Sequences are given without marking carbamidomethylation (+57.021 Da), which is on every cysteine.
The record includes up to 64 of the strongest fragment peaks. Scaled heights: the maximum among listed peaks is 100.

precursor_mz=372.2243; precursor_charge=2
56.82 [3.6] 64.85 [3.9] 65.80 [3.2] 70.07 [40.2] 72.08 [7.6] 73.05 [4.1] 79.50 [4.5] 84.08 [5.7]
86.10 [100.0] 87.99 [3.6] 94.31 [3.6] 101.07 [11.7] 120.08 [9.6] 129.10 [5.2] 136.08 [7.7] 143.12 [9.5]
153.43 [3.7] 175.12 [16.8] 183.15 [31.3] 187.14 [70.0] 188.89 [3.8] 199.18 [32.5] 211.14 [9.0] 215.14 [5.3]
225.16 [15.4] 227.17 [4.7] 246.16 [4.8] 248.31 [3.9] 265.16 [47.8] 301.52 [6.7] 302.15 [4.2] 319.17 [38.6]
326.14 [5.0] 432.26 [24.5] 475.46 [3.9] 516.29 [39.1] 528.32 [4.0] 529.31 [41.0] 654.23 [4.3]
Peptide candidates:
- TLPISGR (confidence 0.90)
Modifications: none; Formula: C32H58N10O10; Mass error: +0.4 ppm; Bonds covered: 4 of 6; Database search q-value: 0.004; Protein: Xaa-Pro aminopeptidase (OGH68_18235, A0ABY6IHQ5); Protein's organism: Streptomyces peucetius; Observed mass: 742.434 Da
Annotation:
- 175.12: y1
- 319.17: y3
- 432.26: y4
- 529.31: y5
- 265.16: y5++
- 215.14: b2
- 302.15: y3-NH3
- 187.14: a2
- 183.15: int. LP-CO
- 211.14: int. LP
- 70.07: imm. P
- 86.10: imm. L/I

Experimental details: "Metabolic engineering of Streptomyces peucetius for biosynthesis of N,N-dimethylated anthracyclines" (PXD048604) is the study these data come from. Taxon: Streptomyces peucetius subsp. caesius. The proteins underwent trypsin digestion. Peptides were fragmented with HCD and the spectra were recorded on Q Exactive HF.